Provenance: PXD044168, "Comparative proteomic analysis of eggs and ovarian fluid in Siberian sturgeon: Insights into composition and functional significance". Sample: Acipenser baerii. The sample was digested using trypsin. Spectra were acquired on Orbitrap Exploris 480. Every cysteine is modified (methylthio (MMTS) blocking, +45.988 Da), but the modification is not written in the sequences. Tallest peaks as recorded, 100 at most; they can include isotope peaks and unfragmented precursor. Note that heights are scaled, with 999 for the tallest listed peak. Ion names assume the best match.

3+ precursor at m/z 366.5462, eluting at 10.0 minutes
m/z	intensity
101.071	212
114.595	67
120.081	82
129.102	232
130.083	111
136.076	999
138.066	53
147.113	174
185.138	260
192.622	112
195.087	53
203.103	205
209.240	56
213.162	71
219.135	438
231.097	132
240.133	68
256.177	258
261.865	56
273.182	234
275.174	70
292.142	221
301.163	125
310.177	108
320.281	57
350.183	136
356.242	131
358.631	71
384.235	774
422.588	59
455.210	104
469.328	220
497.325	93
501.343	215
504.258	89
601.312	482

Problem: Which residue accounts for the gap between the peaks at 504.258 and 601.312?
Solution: Gap: 97.054 | Match: proline (P) | Residue mass: 97.053

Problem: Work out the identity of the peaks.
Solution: immonium Q = 101.071 | b2-NH3++ = 120.081 | y1-H2O = 129.102 | immonium Y = 136.076 | y1 = 147.113 | b3++ = 192.622 | int GH = 195.087 | b2 = 256.177 | int PGH = 292.142 | y2 = 310.177 | a3 = 356.242 | b3 = 384.235 | a4 = 469.328 | b4 = 497.325 | y4 = 504.258 | y5 = 601.312

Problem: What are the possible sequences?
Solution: RVQLPGHYK - firm

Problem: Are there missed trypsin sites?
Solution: Cleavage did not occur after R1; the total is 1.

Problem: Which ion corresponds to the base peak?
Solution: m/z 136.076 is due to immonium Y, that is, the immonium ion of tyrosine.

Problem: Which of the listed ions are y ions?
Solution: y1, y2, y4 and y5.